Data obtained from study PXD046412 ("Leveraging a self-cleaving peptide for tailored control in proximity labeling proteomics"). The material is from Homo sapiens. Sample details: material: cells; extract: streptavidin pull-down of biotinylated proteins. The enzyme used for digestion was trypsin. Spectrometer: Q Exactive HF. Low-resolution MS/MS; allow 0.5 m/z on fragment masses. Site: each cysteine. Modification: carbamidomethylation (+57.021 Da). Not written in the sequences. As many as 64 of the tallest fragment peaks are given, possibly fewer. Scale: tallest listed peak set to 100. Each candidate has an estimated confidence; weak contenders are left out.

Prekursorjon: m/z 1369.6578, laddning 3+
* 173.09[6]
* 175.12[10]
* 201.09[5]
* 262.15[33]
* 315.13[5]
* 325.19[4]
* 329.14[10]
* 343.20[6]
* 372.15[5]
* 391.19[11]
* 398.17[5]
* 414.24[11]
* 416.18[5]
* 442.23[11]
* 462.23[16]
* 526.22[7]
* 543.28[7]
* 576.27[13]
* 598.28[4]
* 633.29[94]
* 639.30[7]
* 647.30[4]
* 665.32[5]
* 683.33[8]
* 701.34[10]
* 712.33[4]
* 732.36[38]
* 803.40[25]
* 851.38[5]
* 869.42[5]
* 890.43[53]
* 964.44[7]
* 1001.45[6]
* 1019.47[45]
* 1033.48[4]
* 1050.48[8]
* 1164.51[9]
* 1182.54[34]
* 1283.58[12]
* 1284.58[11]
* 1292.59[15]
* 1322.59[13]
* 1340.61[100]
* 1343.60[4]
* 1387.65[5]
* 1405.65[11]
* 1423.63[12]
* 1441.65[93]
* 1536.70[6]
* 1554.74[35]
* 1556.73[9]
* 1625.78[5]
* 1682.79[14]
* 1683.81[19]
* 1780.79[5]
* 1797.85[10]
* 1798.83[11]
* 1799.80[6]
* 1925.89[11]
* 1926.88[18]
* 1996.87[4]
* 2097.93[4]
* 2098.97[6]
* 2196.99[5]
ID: no reliable match
Precursor neutral mass: 4105.952 Da